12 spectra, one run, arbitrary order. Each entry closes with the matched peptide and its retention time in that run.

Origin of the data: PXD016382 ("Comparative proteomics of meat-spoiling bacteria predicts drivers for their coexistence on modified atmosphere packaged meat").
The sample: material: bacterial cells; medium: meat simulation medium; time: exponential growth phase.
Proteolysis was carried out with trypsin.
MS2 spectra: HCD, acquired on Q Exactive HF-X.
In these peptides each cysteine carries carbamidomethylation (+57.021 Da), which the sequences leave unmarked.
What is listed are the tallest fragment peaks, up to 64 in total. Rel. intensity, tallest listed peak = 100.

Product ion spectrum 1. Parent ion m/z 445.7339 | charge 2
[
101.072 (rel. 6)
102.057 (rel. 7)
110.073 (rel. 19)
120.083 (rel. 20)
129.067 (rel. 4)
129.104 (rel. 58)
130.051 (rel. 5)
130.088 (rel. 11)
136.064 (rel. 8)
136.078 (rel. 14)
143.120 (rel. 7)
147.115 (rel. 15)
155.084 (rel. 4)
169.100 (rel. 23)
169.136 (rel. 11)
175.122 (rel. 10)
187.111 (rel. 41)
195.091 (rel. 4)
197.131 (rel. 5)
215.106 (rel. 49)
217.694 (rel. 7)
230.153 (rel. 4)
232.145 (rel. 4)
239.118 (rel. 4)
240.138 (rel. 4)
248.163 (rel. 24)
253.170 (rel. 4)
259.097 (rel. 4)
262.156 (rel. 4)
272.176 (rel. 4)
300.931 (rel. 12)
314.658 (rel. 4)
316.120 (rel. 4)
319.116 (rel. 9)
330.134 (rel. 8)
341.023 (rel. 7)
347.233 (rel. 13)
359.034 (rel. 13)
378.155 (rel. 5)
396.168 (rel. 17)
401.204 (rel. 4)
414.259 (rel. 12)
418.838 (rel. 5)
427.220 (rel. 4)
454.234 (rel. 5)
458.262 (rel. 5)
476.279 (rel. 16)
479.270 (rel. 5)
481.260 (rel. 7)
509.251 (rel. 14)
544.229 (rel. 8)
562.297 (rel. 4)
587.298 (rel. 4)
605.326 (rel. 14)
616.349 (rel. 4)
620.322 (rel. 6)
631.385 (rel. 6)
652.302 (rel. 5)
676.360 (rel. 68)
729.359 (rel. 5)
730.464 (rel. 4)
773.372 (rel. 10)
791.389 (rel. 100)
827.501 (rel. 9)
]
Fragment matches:
mz,ion
791.39,y(7)
676.36,y(6)
129.10,y(1)-H2O
215.11,b(2)
187.11,a(2)
248.16,y(2)
476.28,y(4)
147.12,y(1)
605.33,y(5)
347.23,y(3)
130.09,y(1)-NH3
773.37,y(7)-H2O
544.23,b(5)
330.13,internal-AEE
102.06,E immonium
458.26,y(4)-H2O
316.12,internal-DAE
230.15,y(2)-H2O
259.10,internal-EE
Sequence: VDAEEVTK, firm, 99%
Elution time: 26.9 minutes

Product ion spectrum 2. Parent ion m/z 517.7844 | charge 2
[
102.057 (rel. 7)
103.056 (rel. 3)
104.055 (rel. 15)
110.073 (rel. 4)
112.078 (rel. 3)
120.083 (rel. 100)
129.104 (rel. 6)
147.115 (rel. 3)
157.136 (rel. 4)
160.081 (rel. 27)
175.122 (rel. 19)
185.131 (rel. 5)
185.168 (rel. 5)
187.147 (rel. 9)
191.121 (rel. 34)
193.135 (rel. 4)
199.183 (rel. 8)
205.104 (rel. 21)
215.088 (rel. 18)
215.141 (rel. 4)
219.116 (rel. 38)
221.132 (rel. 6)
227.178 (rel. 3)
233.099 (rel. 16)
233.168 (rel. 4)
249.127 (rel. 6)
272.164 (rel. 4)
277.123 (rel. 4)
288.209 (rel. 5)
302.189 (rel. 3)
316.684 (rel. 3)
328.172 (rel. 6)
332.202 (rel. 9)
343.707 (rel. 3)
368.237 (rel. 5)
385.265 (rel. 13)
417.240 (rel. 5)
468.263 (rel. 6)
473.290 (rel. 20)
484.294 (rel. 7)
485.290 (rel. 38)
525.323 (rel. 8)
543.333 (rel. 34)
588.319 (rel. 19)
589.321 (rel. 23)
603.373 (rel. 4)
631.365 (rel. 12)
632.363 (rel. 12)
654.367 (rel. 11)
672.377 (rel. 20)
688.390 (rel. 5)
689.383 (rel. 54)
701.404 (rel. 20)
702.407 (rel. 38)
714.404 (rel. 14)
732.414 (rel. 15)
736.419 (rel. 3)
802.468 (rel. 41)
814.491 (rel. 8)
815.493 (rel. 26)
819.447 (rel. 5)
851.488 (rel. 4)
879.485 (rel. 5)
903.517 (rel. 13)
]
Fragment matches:
mz,ion
120.08,F immonium
689.38,y(6)
802.47,y(7)
485.29,y(4)
205.10,a(2)
175.12,y(1)
215.09,b(2)-H2O
233.10,b(2)
104.06,M immonium
903.52,y(8)
632.36,y(5)
187.15,internal-TL-CO
328.17,b(3)-H2O
468.26,y(4)-NH3
215.14,internal-TL
272.16,internal-TLG
316.68,y(5) 2+
Sequence: MTLGFPNVR, firm, 99%
Apparently also in the isolation window: IRDVFTFEGTPIR, charge 3, m/z 517.63; its peaks: y(2) 288.21, b(4) 484.29, y(5) 543.33, b(5) 631.37, y(6) 672.38, b(6) 732.41, y(7) 819.45, b(7) 879.49
Elution time: 50.8 minutes

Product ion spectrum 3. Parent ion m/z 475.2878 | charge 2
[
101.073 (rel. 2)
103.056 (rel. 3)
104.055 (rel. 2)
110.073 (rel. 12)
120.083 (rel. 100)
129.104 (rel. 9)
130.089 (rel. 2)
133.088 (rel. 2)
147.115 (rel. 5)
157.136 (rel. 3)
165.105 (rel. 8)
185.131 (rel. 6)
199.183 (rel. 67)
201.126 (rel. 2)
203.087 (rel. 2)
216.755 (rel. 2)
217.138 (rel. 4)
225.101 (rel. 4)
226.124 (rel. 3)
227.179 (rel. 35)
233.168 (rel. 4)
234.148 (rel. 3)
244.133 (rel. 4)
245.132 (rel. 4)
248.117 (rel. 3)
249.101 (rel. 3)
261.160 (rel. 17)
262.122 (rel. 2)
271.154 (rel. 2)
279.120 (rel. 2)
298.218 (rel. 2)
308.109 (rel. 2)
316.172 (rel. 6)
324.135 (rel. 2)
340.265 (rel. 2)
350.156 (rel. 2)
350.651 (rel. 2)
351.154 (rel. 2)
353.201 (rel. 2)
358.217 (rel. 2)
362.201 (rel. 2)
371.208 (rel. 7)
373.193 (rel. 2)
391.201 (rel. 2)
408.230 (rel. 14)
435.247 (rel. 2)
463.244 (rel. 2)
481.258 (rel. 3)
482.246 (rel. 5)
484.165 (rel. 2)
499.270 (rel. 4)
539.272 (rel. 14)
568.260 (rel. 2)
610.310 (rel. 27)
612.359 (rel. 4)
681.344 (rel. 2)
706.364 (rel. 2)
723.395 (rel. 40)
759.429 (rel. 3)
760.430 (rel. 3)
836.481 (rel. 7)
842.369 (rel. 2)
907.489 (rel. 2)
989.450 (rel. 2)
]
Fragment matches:
mz,ion
120.08,F immonium
199.18,a(2)
723.40,y(6)
227.18,b(2)
610.31,y(5)
261.16,y(2)
408.23,y(3)
539.27,y(4)
129.10,y(1)-H2O
836.48,y(7)
185.13,internal-IA
316.17,internal-IAM
147.12,y(1)
244.13,y(2)-NH3
157.14,internal-IA-CO
130.09,y(1)-NH3
262.12,internal-FN
203.09,internal-AM
340.27,b(3)
463.24,internal-IAMF
391.20,y(3)-NH3
350.16,internal-AMF
298.22,internal-LIA
706.36,y(6)-NH3
104.06,M immonium
279.12,internal-MF
362.20,y(6) 2+
Sequence: LLIAMFNK, firm, 99%
Elution time: 55.0 minutes

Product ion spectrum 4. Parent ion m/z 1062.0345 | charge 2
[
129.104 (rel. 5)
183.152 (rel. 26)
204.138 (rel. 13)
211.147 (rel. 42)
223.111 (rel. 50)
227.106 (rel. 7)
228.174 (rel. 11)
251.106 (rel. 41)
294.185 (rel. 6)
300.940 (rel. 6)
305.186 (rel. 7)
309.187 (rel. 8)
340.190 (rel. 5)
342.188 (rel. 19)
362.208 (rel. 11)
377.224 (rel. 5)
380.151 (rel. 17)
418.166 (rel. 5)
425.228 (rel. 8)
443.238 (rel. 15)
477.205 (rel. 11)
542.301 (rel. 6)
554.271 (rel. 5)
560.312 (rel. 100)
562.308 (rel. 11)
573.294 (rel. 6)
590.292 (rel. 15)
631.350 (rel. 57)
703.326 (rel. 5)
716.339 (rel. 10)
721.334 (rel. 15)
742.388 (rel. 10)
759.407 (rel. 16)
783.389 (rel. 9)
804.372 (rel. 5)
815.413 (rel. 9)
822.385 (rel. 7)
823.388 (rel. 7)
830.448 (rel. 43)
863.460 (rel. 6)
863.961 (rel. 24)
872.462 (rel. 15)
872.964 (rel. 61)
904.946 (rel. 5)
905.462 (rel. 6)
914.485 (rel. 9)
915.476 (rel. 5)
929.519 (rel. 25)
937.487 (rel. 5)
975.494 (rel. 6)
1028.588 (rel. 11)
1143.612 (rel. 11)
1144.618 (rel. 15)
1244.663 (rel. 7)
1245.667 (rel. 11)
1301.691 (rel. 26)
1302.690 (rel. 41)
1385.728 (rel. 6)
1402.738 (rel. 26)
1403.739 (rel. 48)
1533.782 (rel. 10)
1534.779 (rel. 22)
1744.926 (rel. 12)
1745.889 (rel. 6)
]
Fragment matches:
mz,ion
560.31,y(6)
631.35,y(7)
223.11,a(2)
830.45,y(9)
211.15,internal-PL
251.11,b(2)
183.15,internal-PL-CO
1301.69,y(14)
1402.74,y(15)
929.52,y(10)
342.19,internal-PLM
380.15,b(3)
759.41,y(8)
872.46,y(18) 2+
721.33,b(6)
590.29,b(5)
1144.62,y(12) isotope
443.24,internal-PLMT
204.14,y(2)
362.21,y(4)
1143.61,y(12)
1028.59,y(11)
477.21,b(4)
1533.78,y(16)
742.39,y(8)-NH3
227.11,internal-EP
305.19,y(3)
823.39,b(7) isotope
822.39,b(7)
1244.66,y(13)
542.30,y(6)-H2O
863.46,y(18)-H2O 2+
129.10,y(1)-H2O
804.37,b(7)-H2O
703.33,b(6)-H2O
340.19,internal-EPL
Sequence: SYEPLMTGTDVVAQAPTGTGK, firm, 99%
Elution time: 48.9 minutes

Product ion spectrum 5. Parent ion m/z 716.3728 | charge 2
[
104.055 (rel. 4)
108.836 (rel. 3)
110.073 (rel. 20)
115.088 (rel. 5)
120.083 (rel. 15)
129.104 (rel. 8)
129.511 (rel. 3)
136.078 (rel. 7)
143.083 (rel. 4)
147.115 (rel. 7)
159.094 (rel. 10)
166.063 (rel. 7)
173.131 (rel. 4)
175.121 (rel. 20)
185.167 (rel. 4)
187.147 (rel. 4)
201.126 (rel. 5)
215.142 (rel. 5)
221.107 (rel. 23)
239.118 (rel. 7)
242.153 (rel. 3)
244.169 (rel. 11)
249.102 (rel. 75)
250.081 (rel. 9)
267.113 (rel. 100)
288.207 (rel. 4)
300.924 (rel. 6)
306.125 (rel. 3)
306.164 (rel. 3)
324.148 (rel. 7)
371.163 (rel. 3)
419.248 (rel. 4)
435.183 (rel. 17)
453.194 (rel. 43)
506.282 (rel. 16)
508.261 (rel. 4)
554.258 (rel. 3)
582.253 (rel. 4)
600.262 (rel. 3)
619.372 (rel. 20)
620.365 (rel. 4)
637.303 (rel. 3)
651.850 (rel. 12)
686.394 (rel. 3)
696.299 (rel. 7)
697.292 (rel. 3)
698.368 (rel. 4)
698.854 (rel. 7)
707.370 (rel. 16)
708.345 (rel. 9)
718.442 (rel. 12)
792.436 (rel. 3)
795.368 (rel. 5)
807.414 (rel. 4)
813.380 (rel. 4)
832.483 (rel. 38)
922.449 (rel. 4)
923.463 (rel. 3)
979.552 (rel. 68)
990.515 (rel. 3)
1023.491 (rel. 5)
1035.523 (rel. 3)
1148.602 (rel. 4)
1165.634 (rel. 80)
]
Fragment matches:
mz,ion
267.11,b(2)
1165.63,y(9)
249.10,b(2)-H2O
979.55,y(8)
453.19,b(3)
832.48,y(7)
619.37,y(5)
175.12,y(1)
110.07,H immonium
435.18,b(3)-H2O
506.28,y(4)
707.37,p-H2O 2+
120.08,F immonium
718.44,y(6)
651.85,y(10) 2+
159.09,W immonium
696.30,b(5)-H2O
239.12,a(2)
324.15,internal-HW
201.13,internal-IS
795.37,b(6)-H2O
813.38,b(6)
419.25,y(3)
104.06,M immonium
288.21,y(2)
582.25,b(4)-H2O
1148.60,y(9)-NH3
173.13,internal-IS-CO
600.26,b(4)
Sequence: EHWFNVISMIR, firm, 99%
Elution time: 57.9 minutes

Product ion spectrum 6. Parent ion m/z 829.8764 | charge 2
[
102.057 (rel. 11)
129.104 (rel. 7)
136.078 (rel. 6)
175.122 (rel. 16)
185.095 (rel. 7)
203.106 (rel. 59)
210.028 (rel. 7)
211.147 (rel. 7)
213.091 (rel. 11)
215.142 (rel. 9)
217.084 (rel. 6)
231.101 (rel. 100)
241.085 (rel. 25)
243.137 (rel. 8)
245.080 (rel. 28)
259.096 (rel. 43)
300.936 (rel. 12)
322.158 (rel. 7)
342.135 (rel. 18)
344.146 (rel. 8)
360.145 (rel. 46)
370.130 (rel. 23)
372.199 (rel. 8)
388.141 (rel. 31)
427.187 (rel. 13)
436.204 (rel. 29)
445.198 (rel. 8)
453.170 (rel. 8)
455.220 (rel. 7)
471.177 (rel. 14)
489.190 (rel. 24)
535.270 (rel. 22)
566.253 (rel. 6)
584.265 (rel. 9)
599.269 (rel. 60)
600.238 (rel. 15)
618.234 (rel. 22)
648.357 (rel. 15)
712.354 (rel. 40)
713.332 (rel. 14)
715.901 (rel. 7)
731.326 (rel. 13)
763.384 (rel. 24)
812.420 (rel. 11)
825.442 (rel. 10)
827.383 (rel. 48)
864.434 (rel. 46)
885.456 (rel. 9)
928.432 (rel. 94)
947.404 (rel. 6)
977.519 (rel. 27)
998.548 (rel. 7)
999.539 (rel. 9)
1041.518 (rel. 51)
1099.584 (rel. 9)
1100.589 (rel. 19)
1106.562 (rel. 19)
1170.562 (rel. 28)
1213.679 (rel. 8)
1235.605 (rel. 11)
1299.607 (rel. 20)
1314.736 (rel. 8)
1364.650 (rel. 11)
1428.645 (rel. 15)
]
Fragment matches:
mz,ion
231.10,b(2)
928.43,y(7)
599.27,y(4)
203.11,a(2)
1041.52,y(8)
827.38,y(6)
360.15,b(3)
864.43,y(7)-CH4SO
259.10,internal-EE
712.35,y(5)
388.14,internal-EEE
436.20,y(3)
1170.56,y(9)
977.52,y(8)-CH4SO
241.09,internal-EE-H2O
763.38,y(6)-CH4SO
489.19,b(4)
370.13,internal-EEE-H2O
618.23,b(5)
535.27,y(4)-CH4SO
1299.61,y(10)
1106.56,y(9)-CH4SO
342.14,b(3)-H2O
175.12,y(1)
648.36,y(5)-CH4SO
1428.65,y(11)
471.18,b(4)-H2O
731.33,b(6)
1235.61,y(10)-CH4SO
213.09,b(2)-H2O
102.06,E immonium
1364.65,y(11)-CH4SO
215.14,internal-LT
243.14,internal-EL
322.16,y(2)
947.40,b(8)
136.08,Y immonium
217.08,internal-TD
Sequence: TEEEELTDIYNM(ox)R, firm, 99%
Elution time: 45.9 minutes

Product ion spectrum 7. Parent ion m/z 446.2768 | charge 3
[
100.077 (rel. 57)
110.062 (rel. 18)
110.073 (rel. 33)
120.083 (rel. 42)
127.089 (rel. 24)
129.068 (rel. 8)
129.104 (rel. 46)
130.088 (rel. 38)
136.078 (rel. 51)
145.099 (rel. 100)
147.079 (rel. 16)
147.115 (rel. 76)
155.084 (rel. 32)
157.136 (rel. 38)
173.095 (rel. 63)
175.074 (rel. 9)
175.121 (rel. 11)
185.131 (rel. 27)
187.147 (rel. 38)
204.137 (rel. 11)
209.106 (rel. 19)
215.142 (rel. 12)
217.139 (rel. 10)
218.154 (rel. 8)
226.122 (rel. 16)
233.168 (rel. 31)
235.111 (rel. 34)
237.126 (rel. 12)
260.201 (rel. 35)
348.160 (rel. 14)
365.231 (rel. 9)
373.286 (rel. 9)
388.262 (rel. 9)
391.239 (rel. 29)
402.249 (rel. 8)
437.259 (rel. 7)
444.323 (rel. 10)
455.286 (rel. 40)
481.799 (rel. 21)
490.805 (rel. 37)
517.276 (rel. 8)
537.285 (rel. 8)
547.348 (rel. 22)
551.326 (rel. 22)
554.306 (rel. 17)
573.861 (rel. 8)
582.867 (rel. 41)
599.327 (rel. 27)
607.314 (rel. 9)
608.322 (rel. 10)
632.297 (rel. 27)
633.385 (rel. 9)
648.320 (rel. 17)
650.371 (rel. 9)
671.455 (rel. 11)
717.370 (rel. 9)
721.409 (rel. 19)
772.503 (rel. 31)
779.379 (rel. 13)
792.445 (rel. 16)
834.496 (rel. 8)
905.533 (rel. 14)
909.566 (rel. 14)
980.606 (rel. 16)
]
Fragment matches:
mz,ion
145.10,a(2)
147.12,y(1)
173.10,b(2)
129.10,y(1)-H2O
582.87,y(11) 2+
455.29,y(8) 2+
130.09,y(1)-NH3
157.14,internal-AI-CO
187.15,y(3) 2+
490.81,y(9) 2+
260.20,y(2)
110.07,H immonium
155.08,b(2)-H2O
772.50,y(7)
185.13,internal-AI
547.35,y(10) 2+
481.80,y(9)-H2O 2+
209.11,internal-AH
226.12,b(3)-H2O
980.61,y(9)
909.57,y(8)
671.46,y(6)
444.32,y(4)
633.39,y(12) 2+
373.29,y(3)
573.86,y(11)-H2O 2+
Sequence: ATAIAHTNIALIK, firm, 99%
Elution time: 42.3 minutes

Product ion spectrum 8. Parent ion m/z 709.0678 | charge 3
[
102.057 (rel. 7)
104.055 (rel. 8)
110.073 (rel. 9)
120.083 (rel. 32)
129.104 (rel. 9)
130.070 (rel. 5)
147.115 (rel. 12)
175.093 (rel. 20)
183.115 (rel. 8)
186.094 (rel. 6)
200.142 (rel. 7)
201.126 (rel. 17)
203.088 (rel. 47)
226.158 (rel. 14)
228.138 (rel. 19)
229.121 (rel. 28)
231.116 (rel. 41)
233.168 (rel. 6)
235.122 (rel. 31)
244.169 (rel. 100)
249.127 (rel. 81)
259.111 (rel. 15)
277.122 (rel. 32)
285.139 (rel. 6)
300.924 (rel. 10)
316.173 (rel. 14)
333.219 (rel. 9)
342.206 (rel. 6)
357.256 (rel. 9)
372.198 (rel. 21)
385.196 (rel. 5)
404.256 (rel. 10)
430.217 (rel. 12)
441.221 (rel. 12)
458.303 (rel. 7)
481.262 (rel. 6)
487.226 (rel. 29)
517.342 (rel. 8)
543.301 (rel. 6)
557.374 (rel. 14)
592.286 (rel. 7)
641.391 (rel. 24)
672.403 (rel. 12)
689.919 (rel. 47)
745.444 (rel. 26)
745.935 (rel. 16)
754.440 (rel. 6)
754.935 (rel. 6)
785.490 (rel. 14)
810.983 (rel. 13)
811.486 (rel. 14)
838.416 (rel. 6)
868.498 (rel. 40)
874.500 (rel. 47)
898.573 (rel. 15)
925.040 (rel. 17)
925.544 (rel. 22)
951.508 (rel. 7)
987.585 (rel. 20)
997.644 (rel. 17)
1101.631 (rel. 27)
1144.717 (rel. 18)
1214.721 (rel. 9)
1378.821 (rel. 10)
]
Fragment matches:
mz,ion
244.17,y(2)
249.13,a(2)
689.92,y(12) 2+
868.50,y(15) 2+
120.08,F immonium
277.12,b(2)
235.12,internal-PH
487.23,b(4)-H2O
229.12,internal-LD
641.39,y(11) 2+
925.54,y(16) 2+ isotope
372.20,b(3)-H2O
1144.72,y(10)
997.64,y(9)
925.04,y(16) 2+
201.13,internal-VT
745.94,y(13)-NH3 2+
259.11,b(2)-H2O
898.57,y(8)
811.49,y(14) 2+ isotope
557.37,y(5)
226.16,y(2)-H2O
785.49,y(7)
810.98,y(14) 2+
672.40,y(6)
147.12,y(1)
1378.82,y(12)
357.26,y(3)
129.10,y(1)-H2O
110.07,H immonium
183.12,internal-VT-H2O
458.30,y(4)
102.06,a(1)
754.94,y(13) 2+ isotope
342.21,internal-LDI
481.26,internal-PHFV
754.44,y(13) 2+
285.14,internal-HF
Sequence: EFLDIEPHFVILDVTLPK, firm, 99%
Apparently also in the isolation window: MALNIEDIIASVK, charge 2, m/z 708.90; its peaks: b(2) 203.09, b(3) 316.17, y(3) 333.22, y(4) 404.26, b(4) 430.22, y(5) 517.34, b(5) 543.30, y(8) 874.50, y(9) 987.59, y(10) 1101.63, y(11) 1214.72
Elution time: 65.9 minutes

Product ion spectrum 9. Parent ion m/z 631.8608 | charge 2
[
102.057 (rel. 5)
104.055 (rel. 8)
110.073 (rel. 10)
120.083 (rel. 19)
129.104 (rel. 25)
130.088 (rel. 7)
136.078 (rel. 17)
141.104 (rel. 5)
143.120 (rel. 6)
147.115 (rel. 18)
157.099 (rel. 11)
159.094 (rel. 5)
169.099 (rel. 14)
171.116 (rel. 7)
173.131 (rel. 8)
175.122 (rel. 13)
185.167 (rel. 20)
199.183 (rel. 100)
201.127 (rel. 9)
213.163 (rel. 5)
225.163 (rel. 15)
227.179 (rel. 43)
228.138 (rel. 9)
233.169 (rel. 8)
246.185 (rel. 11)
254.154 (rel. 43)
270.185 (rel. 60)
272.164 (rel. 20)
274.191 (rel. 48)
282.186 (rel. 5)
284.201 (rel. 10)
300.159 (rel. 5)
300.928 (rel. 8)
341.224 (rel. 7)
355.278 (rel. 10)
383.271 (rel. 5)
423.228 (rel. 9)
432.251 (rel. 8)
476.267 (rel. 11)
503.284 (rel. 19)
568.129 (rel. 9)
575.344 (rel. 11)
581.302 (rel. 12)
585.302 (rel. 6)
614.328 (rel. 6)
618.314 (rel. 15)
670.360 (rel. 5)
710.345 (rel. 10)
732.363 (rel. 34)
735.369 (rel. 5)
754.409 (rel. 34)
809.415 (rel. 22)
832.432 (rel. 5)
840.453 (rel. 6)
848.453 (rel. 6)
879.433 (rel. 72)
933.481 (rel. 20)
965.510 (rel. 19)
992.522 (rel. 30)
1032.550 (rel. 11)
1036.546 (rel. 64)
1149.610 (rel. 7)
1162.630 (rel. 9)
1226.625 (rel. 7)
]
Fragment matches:
mz,ion
199.18,a(2)
1036.55,y(10)
227.18,b(2)
129.10,y(1)-H2O
809.42,y(7)
120.08,F immonium
965.51,y(9)
147.12,y(1)
581.30,y(5)
710.35,y(6)
228.14,internal-AGV
423.23,y(3)
341.22,internal-IAGV
130.09,y(1)-NH3
102.06,E immonium
Sequence: IIAGVVESAFEK, firm, 99%
Elution time: 51.5 minutes

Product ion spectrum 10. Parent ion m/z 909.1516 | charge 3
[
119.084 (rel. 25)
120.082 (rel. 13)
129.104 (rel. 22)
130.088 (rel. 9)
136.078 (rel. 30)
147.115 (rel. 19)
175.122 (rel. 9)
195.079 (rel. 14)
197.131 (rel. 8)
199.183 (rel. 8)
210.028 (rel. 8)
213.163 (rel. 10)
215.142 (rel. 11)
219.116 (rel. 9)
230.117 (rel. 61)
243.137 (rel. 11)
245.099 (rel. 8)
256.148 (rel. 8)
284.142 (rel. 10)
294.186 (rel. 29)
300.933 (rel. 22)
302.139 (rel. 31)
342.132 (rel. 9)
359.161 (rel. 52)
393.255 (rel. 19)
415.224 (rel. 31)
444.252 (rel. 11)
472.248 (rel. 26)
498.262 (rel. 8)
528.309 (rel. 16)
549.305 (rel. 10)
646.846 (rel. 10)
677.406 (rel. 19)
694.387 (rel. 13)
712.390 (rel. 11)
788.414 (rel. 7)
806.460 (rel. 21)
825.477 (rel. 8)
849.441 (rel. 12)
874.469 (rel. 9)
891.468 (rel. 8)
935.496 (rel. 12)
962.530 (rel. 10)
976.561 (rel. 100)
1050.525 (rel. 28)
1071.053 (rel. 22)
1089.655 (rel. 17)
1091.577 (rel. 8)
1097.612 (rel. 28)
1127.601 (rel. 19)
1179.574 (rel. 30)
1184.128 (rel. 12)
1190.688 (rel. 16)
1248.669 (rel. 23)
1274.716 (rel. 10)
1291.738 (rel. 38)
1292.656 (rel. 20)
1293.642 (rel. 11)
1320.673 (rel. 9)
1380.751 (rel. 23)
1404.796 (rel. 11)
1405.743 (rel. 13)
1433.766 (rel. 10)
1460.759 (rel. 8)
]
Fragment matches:
mz,ion
230.12,b(2)
359.16,b(3)
136.08,Y immonium
1179.57,y(10)
294.19,y(2)
1050.53,y(9)
472.25,b(4)
1248.67,y(21) 2+
1071.05,y(18) 2+
129.10,y(1)-H2O
806.46,y(7)
1292.66,y(11)
1127.60,y(19) 2+
147.12,y(1)
677.41,y(6)
393.26,y(3)
120.08,F immonium
1405.74,y(12)
1184.13,y(20) 2+
935.50,y(8)
444.25,a(4)
1433.77,b(12)
342.13,b(3)-NH3
130.09,y(1)-NH3
197.13,y(3) 2+
Sequence: TQEILSELDKYLLEDEEGNIVFK, good, 90%
Apparently also in the isolation window: SDVLITTIPSFNLLSAK, charge 2, m/z 910.02; its peaks: b(3) 302.14, b(4) 415.22, b(5) 528.31, y(9) 976.56, y(11) 1190.69, y(12) 1291.74
Elution time: 64.4 minutes

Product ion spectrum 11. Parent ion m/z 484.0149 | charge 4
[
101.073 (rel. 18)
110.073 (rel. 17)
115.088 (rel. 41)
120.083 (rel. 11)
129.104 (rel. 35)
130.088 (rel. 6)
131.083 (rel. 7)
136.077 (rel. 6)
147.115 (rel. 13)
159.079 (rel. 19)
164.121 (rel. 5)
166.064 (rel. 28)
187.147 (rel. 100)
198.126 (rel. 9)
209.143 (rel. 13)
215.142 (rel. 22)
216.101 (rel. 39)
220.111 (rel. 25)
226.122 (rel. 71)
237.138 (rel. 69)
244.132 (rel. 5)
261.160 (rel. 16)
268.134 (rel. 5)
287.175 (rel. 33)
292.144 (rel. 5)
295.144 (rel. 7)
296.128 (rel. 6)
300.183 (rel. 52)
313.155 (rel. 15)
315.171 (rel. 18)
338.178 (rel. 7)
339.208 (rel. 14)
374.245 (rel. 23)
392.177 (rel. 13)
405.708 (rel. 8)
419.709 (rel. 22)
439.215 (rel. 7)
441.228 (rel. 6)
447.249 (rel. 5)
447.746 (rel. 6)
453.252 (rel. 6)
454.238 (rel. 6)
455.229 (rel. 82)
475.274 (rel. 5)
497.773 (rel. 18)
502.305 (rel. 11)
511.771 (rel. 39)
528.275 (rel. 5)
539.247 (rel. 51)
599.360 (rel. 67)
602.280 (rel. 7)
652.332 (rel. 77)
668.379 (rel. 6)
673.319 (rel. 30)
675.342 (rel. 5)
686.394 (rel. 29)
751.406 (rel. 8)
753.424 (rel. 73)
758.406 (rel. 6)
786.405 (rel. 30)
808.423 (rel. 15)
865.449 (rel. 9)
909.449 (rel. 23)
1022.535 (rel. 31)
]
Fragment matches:
mz,ion
455.23,b(8) 2+
237.14,b(2)
599.36,y(5)
300.18,y(5) 2+
511.77,b(9) 2+
129.10,y(1)-H2O
1022.54,b(9)
673.32,internal-PGHFYA
686.39,y(6)
909.45,b(8)
374.25,y(3)
419.71,b(7) 2+
101.07,Q immonium
110.07,H immonium
261.16,y(2)
313.16,internal-PQS
339.21,internal-LPQ
147.12,y(1)
209.14,a(2)
502.31,y(4)
120.08,F immonium
338.18,b(6) 2+
439.22,internal-PGHF
131.08,y(2) 2+
295.14,internal-PQS-H2O
602.28,internal-PGHFY
130.09,y(1)-NH3
136.08,Y immonium
453.25,internal-PQLN
668.38,y(6)-H2O
447.75,y(8)-NH3 2+
528.28,b(5)
447.25,y(8)-H2O 2+
675.34,b(6)
244.13,y(2)-NH3
292.14,internal-HPG
Sequence: VHPGHFYALPQSPQLNK, firm, 99%
Elution time: 40.8 minutes

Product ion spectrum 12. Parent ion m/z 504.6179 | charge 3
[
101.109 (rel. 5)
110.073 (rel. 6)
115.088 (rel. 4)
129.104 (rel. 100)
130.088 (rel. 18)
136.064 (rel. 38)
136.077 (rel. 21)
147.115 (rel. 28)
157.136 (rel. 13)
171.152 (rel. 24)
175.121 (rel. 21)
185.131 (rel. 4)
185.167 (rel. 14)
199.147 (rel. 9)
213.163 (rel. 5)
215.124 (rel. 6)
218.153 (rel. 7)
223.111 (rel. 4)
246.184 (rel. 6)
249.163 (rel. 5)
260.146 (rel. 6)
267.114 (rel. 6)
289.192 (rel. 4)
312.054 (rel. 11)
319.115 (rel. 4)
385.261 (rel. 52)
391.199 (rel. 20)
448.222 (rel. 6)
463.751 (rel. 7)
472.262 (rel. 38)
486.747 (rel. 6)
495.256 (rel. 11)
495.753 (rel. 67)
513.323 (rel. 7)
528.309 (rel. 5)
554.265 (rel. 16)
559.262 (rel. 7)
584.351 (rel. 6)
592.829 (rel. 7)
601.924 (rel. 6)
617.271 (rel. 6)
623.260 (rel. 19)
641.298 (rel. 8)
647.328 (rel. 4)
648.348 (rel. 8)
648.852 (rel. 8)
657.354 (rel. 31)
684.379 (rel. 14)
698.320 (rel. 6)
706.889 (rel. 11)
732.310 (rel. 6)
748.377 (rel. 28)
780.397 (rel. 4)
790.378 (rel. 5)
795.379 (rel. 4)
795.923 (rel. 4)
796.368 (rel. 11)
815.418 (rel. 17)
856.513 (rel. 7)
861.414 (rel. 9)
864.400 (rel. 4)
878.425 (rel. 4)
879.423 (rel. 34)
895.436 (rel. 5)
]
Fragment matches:
mz,ion
657.35,y(12) 2+
171.15,a(2)
175.12,y(1)
706.89,y(13) 2+
199.15,b(2)
648.85,y(12)-H2O 2+ isotope
648.35,y(12)-H2O 2+
513.32,y(4)
856.51,y(8)
592.83,y(11) 2+
528.31,y(10) 2+
101.11,K immonium
Sequence: VVEEAQGSKAPIQR, firm, 99%
Apparently also in the isolation window: KMTM(ox)DPIR, charge 2, m/z 504.26; its peaks: b(2) 260.15, y(3) 385.26, b(5) 623.26, y(5) 647.33, y(6) 748.38, y(7) 879.42
Elution time: 26.7 minutes